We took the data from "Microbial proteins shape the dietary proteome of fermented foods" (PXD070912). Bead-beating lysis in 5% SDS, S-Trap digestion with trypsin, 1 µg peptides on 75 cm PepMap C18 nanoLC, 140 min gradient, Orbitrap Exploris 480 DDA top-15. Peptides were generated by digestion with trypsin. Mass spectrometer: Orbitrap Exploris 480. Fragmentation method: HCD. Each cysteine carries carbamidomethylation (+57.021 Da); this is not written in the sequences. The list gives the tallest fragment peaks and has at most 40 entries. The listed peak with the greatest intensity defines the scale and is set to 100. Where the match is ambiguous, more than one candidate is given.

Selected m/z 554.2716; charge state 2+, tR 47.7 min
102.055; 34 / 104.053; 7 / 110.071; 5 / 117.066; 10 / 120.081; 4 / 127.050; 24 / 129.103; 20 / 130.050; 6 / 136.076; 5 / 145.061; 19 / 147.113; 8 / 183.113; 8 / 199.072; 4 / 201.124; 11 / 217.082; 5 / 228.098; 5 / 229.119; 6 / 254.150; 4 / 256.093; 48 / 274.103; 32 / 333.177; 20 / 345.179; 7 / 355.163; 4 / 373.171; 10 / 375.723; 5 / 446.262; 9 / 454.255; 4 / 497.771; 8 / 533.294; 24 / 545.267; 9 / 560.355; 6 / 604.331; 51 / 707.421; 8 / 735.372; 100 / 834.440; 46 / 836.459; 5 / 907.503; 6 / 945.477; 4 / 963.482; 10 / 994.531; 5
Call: GSEVMASIGEK
Assignment confidence: 99%
Mass error: +0.8 ppm
Observed mass: 1106.529 Da
Residues the ladder does not order: G1-S2, G9-E10
Ion assignments: 735.372 y7+ | 604.331 y6+ | 256.093 b3-H2O+ | 834.440 y8+ | 102.055 immonium E | 274.103 b3+ | 127.050 b2-H2O+ | 533.294 y5+ | 129.103 y1-H2O+ | 333.177 y3+ | 145.061 b2+ | 201.124 internal SI | 117.066 a2+ | 373.171 b4+ | 963.482 y9+ | 545.267 precursor-H2O++ | 446.262 y4+ | 147.113 y1+ | 183.113 internal SI-H2O | 104.053 immonium M | 345.179 a4+ | 229.119 internal EV | 217.082 internal SE | 355.163 b4-H2O+ | 199.072 internal SE-H2O | 945.477 y9-H2O+